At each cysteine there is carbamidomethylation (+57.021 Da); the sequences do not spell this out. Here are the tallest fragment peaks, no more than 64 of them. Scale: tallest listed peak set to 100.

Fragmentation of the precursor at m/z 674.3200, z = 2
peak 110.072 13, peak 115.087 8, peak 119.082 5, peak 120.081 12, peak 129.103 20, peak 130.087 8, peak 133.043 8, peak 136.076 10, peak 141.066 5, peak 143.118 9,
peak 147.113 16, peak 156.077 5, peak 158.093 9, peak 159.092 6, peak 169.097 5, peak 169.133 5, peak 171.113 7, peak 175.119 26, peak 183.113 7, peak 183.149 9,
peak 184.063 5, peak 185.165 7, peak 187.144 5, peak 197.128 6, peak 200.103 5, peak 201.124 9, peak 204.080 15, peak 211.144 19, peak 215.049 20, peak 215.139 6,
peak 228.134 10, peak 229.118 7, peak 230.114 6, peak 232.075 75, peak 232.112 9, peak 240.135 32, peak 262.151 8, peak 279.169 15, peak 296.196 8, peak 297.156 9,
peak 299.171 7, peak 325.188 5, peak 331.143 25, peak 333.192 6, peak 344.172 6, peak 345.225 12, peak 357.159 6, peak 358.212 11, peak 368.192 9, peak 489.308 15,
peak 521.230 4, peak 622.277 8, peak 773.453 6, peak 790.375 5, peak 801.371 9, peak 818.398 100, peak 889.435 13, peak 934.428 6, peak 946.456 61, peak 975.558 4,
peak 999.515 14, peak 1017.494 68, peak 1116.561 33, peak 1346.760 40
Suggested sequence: ACVAGAPVTCWR (99%)
Molecular formula: C57H90N18O16S2; Error: +2.3 ppm; Share of listed intensity explained: 59%; Backbone bonds with an ion: 8 of 11; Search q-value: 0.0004; Measured neutral mass: 1346.625 Da; Stretches of unproven order: A1-C2, P7-V8, C10-W11
Marked peaks: [(818.398, "y_6"), (232.075, "b_2"), (1017.494, "y_9"), (946.456, "y_8"), (1116.561, "y_10"), (175.119, "y_1"), (331.143, "b_3"), (204.080, "a_2"), (889.435, "y_7"), (228.134, "int. VAG"), (297.156, "int. AGAP"), (201.124, "int. VT"), (158.093, "y_1-NH3"), (801.371, "y_6-NH3"), (143.118, "int. VA-CO"), (622.277, "y_4"), (133.043, "imm C(cam)"), (171.113, "int. VA"), (183.113, "int. VT-H2O"), (299.171, "int. VAGA"), (344.172, "y_2-NH3"), (197.128, "int. PV"), (159.092, "imm W"), (200.103, "int. AGA"), (169.133, "int. PV-CO"), (169.097, "int. AP"), (325.188, "int. GAPV"), (521.230, "y_3")]

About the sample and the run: The study's record names Spodoptera frugiperda and Trichoplusia ni. Recorded for this sample: strain: Sf21; material: cells; extract: tryptic peptides, high pH reversed-phase prefractionated; method: MaxQuant Andromeda peak list, HCD FTMS. Digestion protease: trypsin. Fragments with a clear isotope pattern were recalculated as singly charged ions.